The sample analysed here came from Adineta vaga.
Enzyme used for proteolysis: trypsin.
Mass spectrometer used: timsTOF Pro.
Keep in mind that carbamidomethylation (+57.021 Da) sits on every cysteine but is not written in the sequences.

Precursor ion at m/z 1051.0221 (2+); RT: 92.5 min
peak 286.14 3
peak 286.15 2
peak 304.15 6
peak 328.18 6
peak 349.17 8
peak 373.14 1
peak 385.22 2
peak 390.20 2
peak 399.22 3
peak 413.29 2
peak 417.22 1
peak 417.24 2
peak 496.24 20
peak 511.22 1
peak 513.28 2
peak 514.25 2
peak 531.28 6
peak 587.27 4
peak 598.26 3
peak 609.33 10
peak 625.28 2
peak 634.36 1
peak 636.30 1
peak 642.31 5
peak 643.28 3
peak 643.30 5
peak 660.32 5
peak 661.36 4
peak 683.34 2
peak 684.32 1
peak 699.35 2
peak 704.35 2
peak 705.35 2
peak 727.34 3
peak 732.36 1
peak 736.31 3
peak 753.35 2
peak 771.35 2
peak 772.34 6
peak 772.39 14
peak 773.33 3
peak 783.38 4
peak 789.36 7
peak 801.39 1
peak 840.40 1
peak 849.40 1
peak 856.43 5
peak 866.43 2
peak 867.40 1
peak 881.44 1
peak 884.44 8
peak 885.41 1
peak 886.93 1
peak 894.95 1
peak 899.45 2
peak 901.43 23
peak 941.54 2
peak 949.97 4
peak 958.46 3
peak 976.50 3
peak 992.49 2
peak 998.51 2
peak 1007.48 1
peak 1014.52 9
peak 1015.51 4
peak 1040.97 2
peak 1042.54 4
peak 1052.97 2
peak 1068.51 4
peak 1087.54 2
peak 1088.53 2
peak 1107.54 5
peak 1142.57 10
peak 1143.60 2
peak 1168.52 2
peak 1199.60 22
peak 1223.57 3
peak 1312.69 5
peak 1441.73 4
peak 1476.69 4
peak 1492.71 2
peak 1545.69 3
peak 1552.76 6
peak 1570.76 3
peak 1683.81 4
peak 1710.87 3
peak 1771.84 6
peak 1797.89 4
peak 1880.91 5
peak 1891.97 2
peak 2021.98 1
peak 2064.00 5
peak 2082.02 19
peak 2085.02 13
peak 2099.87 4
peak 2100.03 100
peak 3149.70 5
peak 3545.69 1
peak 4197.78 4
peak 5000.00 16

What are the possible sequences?
- TTTLNEELGQIEYIFSDK [99%]

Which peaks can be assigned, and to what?
901.43 [y7]; 1199.60 [y10]; 496.24 [y4]; 772.39 [y6]; 1142.57 [y9]; 609.33 [y5]; 1014.52 [y8]; 884.44 [b8-H2O]; 349.17 [y3]; 789.36 [b7]; 531.28 [b5]; 1552.76 [y13-H2O]; 772.34 [b7-NH3]; 304.15 [b3]; 660.32 [b6]; 1880.91 [y16-H2O]; 642.31 [b6-H2O]; 1312.69 [y11]; 643.30 [b6-NH3]; 1797.89 [y15]; 1441.73 [y12]; 949.97 [y16++]; 286.14 [b3-H2O]; 399.22 [b4-H2O]; 1570.76 [y13]; 771.35 [b7-H2O]; 1492.71 [b13]; 513.28 [b5-H2O]; 417.24 [b4]; 899.45 [y15++]; 1087.54 [b10]; 514.25 [b5-NH3]; 885.41 [b8-NH3]; 373.14 [internal-NEE]

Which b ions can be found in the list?
b3, b4, b5, b6, b7, b10 and b13.

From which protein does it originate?
Phospholipid-transporting ATPase (XAT740_LOCUS12184, A0A814FFF8, Adineta ricciae), residues 384 to 401 (not unique: other genes encoding it, 18).